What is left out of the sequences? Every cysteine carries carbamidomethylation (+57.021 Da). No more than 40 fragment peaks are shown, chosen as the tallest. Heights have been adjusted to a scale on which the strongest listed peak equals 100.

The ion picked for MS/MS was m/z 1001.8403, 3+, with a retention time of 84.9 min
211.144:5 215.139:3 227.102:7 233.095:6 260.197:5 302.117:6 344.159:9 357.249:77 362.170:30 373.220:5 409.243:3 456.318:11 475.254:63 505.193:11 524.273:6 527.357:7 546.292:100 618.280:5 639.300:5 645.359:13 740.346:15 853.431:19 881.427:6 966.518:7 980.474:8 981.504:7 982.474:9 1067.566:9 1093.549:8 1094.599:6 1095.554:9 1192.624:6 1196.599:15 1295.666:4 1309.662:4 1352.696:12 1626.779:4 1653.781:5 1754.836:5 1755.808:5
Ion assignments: 409.243: y3, 475.254: y8-NH3^2+, 505.193: int PEYD, 524.273: y4, 618.280: int PEYDI, 639.300: y5, 740.346: y6, 853.431: y7, 966.518: y8, 980.474: b8, 1067.566: y9, 1093.549: b9, 1192.624: b10, 1196.599: y10, 1295.666: y11, 1352.696: y12
Peptide: LKFSPEYDIVSVDSAGVETIITDDYVK - confident
Elemental formula: C136H211N29O47
Calculated mass: 3002.5012 Da
Error: -0.7 ppm
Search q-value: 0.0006
Source protein: Uncharacterized protein (DPMN_108715, A0A9D4K9F4)
Taxon: Dreissena polymorpha
Precursor neutral mass: 3002.499 Da

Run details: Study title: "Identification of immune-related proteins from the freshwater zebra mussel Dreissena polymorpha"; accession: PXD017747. The sample under study is from Dreissena polymorpha. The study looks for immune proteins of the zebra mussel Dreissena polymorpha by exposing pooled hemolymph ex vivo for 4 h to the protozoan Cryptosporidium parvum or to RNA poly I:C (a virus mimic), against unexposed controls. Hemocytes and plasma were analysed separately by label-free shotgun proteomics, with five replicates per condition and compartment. The proteins were cleaved with trypsin. Instrument for these spectra: Q Exactive HF.